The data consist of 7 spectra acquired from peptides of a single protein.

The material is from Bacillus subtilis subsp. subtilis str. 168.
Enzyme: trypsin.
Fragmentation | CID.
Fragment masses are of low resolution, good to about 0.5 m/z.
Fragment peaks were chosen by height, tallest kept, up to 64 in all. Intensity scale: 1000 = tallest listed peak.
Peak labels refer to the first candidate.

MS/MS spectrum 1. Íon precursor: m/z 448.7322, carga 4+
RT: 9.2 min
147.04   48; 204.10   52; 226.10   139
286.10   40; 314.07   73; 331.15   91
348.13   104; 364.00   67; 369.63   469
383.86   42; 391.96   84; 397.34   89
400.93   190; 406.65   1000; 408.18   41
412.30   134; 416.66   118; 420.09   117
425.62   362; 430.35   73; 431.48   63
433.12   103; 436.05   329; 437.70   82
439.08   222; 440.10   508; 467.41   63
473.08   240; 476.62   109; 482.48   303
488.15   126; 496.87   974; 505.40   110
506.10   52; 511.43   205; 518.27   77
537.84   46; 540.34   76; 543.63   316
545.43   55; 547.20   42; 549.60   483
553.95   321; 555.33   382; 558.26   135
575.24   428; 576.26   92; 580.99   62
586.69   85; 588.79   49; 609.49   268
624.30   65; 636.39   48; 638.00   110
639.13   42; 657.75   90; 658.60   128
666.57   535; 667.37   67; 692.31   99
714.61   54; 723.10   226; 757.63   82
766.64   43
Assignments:
  406.65 b11 3+
  496.87 b9 2+
  666.57 b13 2+
  440.10 b8 2+
  575.24 y6
  555.33 y16 3+
  425.62 b12 3+
  482.48 b14 3+
  609.49 b11 2+
  723.10 b14 2+
  511.43 b15 3+
  558.26 y6-NH3
  638.00 b12 2+
  348.13 y3
  576.26 y6 isotope
  757.63 b15-H2O 2+
  518.27 y5
  545.43 b10 2+
  147.04 y1
  766.64 b15 2+
Ranked matches:
  KHSKPTQANPQGGISNQ, probability 99%

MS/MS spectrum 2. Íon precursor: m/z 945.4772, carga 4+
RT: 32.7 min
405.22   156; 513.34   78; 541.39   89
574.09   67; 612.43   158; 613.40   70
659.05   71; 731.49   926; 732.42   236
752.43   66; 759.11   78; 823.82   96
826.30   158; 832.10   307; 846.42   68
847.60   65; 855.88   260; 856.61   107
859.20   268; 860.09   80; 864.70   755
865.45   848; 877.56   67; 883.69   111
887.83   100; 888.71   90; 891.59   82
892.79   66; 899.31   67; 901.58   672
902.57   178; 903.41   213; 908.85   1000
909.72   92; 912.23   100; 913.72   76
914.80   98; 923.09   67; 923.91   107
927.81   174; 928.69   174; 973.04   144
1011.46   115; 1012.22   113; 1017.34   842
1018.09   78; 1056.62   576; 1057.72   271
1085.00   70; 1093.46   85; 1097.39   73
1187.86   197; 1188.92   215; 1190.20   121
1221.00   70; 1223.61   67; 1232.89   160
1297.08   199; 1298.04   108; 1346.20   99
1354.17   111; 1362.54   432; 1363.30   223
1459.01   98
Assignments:
  908.85 b26 3+
  731.49 y7
  864.70 b8
  1056.62 y10
  1362.54 b26 2+
  832.10 b24 3+
  1057.72 y10 isotope
  1188.92 y22 2+
  1297.08 b25 2+
  1187.86 y11 or b34 3+
  405.22 y4
  1190.20 b23 2+
  923.91 b18 2+
  914.80 b18-H2O 2+
  823.82 b16 2+
  1097.39 b21 2+
  659.05 b13 2+
  1221.00 b35 3+
  574.09 b11 2+
Ranked matches:
  HSKPTQANPQGGISNQEAPIHVSNVMPLDPKTGEVT, probability 99%

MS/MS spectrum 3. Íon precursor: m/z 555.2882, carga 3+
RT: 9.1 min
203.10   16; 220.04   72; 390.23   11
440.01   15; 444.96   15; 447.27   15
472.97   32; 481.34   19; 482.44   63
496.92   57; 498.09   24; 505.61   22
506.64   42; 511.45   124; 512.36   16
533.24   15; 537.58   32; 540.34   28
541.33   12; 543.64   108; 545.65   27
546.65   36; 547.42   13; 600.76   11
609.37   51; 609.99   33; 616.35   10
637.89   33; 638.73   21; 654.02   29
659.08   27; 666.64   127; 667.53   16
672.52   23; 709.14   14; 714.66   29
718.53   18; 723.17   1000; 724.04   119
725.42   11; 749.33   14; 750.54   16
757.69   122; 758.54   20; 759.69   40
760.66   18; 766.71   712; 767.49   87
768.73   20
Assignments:
  723.17 b14 2+
  766.71 b15 2+
  666.64 b13 2+
  511.45 b15 3+
  757.69 b15-H2O 2+
  220.04 y2
  496.92 b9 2+
  609.37 b11 2+
  637.89 b12 2+
  672.52 y7
Ranked matches:
  KHSKPTQANPQGGISN, probability 99%

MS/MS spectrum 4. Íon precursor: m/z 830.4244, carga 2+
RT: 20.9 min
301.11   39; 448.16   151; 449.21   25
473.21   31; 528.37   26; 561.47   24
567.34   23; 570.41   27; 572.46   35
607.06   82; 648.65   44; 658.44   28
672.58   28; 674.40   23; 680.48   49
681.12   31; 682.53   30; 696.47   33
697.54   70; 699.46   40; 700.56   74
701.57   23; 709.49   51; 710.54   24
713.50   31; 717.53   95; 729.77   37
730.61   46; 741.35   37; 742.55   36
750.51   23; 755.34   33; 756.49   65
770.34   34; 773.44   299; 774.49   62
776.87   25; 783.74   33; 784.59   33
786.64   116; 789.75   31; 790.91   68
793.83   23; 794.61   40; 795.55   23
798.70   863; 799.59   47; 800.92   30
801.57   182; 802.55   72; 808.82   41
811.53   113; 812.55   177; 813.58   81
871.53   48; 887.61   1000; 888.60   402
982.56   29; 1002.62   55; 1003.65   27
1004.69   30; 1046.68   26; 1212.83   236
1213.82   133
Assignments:
  887.61 y8
  888.60 y8 isotope
  773.44 b7
  1212.83 y11
  448.16 b4
  1213.82 y11 isotope
  607.06 y11 2+
  756.49 b7-NH3
  774.49 b7 isotope
  1002.62 y9
  301.11 b3
  755.34 b7-H2O
  658.44 b6
  1003.65 y9 isotope
  528.37 b5-NH3
  449.21 b4 isotope
  561.47 y5
Ranked matches:
  SNVM(+15.99)PLDPKTGEVTR, probability 99%

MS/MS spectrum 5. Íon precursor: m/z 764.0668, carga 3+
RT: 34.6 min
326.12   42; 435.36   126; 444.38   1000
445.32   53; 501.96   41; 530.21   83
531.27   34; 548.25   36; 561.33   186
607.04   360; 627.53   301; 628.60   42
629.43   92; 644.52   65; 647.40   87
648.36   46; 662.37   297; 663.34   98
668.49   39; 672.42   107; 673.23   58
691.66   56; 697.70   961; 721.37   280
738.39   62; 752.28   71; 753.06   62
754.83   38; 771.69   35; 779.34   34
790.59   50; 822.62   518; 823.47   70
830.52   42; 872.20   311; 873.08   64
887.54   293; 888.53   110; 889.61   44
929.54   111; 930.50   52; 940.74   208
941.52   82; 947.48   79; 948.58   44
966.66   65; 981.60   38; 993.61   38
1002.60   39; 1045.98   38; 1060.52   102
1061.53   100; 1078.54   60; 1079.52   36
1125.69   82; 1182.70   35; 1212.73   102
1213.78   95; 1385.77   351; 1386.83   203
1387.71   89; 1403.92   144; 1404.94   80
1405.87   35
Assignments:
  444.38 y8 2+
  697.70 y19 3+
  822.62 y15 2+
  607.04 y11 2+
  1385.77 b13-H2O
  872.20 y16 2+
  627.53 y17 3+
  662.37 y6
  887.54 y8
  721.37 y20 3+
  940.74 y17 2+
  1386.83 b13-H2O isotope
  561.33 y5
  929.54 b9-H2O
  888.53 y8 isotope
  672.42 y12 2+
  1060.52 b10-H2O
  1212.73 y11
  663.34 y6 isotope
  1213.78 y11 isotope
  629.43 b6-H2O
  647.40 b6
  947.48 b9
  1078.54 b10
  790.59 y7
  648.36 b6 isotope
  948.58 b9 isotope
  830.52 b8-H2O
  501.96 y9 2+
  1002.60 y9
  548.25 b5
  1079.52 b10 isotope
Ranked matches:
  EAPIHVSNVMPLDPKTGEVTR, probability 99%

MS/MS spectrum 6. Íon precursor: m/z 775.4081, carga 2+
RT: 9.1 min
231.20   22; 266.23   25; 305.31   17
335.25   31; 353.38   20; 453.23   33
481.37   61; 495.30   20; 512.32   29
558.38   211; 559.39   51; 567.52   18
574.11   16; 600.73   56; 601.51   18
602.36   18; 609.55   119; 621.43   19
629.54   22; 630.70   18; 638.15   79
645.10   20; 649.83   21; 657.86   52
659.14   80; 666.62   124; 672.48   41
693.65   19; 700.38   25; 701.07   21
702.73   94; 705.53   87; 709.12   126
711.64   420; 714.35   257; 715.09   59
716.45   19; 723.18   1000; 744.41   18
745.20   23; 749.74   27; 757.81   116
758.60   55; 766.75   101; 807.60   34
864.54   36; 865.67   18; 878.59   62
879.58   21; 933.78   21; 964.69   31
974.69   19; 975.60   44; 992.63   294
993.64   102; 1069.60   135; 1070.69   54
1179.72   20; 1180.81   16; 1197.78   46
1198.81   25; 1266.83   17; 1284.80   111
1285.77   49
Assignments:
  723.18 b14 2+
  711.64 y14 2+
  992.63 b9
  558.38 y6
  1069.60 y11
  666.62 b13 2+
  609.55 b11 2+
  1284.80 y13
  993.64 b9 isotope
  766.75 parent-H2O 2+
  702.73 y14-H2O 2+
  878.59 b8
  481.37 b4
  1070.69 y11 isotope
  559.39 y6 isotope
  1285.77 y13 isotope
  1197.78 y12
  975.60 b9-NH3
  672.48 y7
  807.60 b7
  335.25 b3-H2O
  964.69 a9
  266.23 b2
  1198.81 y12 isotope
  879.58 b8 isotope
  353.38 b3
  1179.72 y12-H2O
  1180.81 y12-H2O isotope
Ranked matches:
  KHSKPTQANPQGGIS, probability 99%

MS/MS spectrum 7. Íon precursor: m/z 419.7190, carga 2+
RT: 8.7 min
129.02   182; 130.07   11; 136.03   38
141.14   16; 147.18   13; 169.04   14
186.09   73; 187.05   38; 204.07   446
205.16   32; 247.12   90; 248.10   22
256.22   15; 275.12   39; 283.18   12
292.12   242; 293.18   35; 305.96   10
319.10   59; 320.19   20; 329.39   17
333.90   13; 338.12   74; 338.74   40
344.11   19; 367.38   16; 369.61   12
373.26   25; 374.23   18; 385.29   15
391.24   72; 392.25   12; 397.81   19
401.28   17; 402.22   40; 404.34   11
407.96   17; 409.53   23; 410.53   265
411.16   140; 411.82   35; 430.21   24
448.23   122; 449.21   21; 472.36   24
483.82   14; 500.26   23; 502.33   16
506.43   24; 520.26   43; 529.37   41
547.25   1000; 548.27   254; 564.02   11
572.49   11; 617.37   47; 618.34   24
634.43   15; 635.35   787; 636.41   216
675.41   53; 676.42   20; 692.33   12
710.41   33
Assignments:
  547.25 y5
  635.35 b5
  204.07 y2
  410.53 parent-H2O 2+
  548.27 y5 isotope
  292.12 b2
  636.41 b5 isotope
  129.02 y1-H2O
  448.23 y4
  186.09 y2-H2O
  391.24 b3
  319.10 y3
  617.37 b5-H2O
  520.26 b4
  275.12 b2-NH3
  373.26 b3-H2O
  430.21 y4-H2O
  449.21 y4 isotope
  392.25 b3 isotope
Ranked matches:
  YKVEDGK, probability 99%

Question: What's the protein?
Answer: Large ribosomal subunit protein uL24 (rplX, P0CI78).

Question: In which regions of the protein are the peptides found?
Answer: KHSKPTQANPQGGIS (43-57), KHSKPTQANPQGGISN (43-58), KHSKPTQANPQGGISNQ (43-59), HSKPTQANPQGGISNQEAPIHVSNVMPLDPKTGEVT (44-79), EAPIHVSNVMPLDPKTGEVTR (60-80), SNVMPLDPKTGEVTR (66-80), YKVEDGK (83-89).

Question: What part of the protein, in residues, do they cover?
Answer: Sequence coverage: 45/103 residues, 44%.